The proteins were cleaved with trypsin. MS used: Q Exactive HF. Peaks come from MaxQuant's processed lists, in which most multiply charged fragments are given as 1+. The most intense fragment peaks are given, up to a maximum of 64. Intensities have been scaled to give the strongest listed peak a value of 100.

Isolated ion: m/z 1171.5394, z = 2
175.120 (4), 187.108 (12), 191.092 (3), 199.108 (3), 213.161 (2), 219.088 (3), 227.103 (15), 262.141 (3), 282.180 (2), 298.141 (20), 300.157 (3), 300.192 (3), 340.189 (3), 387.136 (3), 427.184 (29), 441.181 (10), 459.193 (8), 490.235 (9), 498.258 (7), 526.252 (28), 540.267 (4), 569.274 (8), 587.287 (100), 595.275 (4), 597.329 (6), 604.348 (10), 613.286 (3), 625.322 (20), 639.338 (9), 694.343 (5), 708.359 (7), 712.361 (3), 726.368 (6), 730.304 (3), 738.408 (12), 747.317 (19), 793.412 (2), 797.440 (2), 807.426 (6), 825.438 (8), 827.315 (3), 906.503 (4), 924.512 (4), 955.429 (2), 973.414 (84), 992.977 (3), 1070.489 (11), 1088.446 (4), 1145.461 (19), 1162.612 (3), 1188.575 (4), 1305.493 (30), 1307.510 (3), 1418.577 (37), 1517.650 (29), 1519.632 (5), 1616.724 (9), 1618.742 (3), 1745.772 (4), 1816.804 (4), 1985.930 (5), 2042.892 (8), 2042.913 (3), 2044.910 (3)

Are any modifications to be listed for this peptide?
Reportable modification: yes; carbamidomethylation on C11 and carbamidomethylation on C16.

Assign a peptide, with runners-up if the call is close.
SVLPEAEVVLC[Carbamidomethyl]GDPEC[Carbamidomethyl]PPMDK
How sure: high, 99%

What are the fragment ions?
262.14 [y2+]; 490.24 [y4+]; 587.29 [y5+]; 747.32 [y6+]; 973.41 [y8+]; 1088.45 [y9+]; 1145.46 [y10+]; 1305.49 [y11+]; 1418.58 [y12+]; 1517.65 [y13+]; 1616.72 [y14+]; 1745.77 [y15+]; 1816.80 [y16+]; 2042.89 [y18+]; 187.11 [b2+]; 300.19 [b3+]; 597.33 [b6+]; 726.37 [b7+]; 825.44 [b8+]; 924.51 [b9+]; 569.27 [y5-H2O+]; 282.18 [b3-H2O+]; 708.36 [b7-H2O+]; 807.43 [b8-H2O+]; 906.50 [b9-H2O+]; 797.44 [a8+]; 199.11 [int PE-CO]; 213.16 [int VL]; 227.10 [int PE]; 298.14 [int PEA]; 300.16 [int AEV]; 340.19 [int LPE]; 387.14 [int PEC[Carbamidomethyl]]; 427.18 [int PEAE]; 441.18 [int PPMD]; 526.25 [int PEAEV]; 625.32 [int PEAEVV]

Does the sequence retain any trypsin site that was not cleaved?
None present.

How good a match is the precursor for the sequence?
The error is +0.1 ppm, given a calculated m/z of 1171.5393.